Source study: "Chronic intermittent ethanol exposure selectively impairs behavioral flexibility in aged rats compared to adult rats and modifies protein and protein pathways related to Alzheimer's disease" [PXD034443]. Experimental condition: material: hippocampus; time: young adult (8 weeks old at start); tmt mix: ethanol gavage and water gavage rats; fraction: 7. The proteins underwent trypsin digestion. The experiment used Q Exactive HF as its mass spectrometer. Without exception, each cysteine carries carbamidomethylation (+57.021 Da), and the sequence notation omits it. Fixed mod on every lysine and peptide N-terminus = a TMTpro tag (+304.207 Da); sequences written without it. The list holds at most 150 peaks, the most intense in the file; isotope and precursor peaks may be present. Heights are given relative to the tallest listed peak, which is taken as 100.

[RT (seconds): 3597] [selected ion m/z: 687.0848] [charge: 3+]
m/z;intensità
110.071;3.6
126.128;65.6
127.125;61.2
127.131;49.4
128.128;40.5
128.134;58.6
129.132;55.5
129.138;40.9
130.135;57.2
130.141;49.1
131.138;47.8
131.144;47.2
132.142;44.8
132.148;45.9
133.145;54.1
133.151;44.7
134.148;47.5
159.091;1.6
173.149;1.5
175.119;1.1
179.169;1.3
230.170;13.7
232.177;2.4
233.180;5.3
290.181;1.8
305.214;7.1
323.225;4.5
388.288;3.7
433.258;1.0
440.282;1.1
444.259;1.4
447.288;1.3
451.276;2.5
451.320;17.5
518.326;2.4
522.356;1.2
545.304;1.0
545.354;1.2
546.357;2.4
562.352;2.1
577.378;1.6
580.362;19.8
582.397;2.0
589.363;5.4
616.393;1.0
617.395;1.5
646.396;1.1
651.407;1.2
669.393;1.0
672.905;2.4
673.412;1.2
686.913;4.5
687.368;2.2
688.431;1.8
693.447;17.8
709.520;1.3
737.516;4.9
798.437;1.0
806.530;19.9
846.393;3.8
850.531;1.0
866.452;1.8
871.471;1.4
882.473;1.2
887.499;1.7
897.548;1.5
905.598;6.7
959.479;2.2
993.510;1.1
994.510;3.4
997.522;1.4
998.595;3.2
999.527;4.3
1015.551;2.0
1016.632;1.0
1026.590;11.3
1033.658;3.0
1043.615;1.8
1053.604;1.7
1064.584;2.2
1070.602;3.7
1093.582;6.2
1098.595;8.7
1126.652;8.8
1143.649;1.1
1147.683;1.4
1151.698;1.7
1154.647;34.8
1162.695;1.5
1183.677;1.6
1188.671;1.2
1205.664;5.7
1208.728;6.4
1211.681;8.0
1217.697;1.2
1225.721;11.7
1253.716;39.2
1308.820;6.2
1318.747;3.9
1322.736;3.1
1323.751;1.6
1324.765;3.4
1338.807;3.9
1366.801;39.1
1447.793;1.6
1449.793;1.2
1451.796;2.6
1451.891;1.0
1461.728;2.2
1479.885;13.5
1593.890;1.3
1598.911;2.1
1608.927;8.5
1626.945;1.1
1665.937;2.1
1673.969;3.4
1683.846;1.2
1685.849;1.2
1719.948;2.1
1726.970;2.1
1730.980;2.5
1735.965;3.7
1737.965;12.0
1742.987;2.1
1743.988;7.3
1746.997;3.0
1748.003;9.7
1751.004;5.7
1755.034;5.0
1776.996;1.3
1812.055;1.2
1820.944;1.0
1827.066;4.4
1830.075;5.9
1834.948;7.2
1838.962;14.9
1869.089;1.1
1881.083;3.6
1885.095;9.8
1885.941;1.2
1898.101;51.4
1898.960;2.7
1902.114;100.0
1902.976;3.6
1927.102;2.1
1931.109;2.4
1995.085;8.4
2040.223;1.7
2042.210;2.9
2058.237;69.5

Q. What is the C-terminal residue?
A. Lysine, symbol K.

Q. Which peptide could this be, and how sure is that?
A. KCEQVLIEK 99%

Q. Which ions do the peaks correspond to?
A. 126.128 (reporter); 127.125 (reporter); 127.131 (reporter); 128.128 (reporter); 128.134 (reporter); 129.132 (reporter); 129.138 (reporter); 130.135 (reporter); 130.141 (reporter); 131.138 (reporter); 131.144 (reporter); 132.142 (reporter); 132.148 (reporter); 133.145 (reporter); 133.151 (reporter); 134.148 (reporter); 305.214 (cleaved tag); 451.320 (y1); 562.352 (y2-18); 580.362 (y2); 693.447 (y3); 709.520 (a1); 737.516 (b1); 806.530 (y4); 897.548 (b2); 905.598 (y5); 998.595 (a3); 1016.632 (y6-17); 1026.590 (b3); 1033.658 (y6); 1126.652 (a4); 1154.647 (b4); 1162.695 (y7); 1225.721 (a5); 1253.716 (b5); 1322.736 (y8); 1323.751 (y8 isotope); 1338.807 (a6); 1366.801 (b6); 1451.891 (a7); 1479.885 (b7); 1608.927 (b8)

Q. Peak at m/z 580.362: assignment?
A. The peak at m/z 580.362 is the ion y2, which here means the last 2 residues (EK), charge 1+.

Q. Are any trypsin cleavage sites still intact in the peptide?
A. 1 in total, after K1.

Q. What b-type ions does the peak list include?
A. b1, b2, b3, b4, b5, b6, b7 and b8.

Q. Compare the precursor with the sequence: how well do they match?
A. -0.2 ppm, based on a calculated m/z of 687.0849.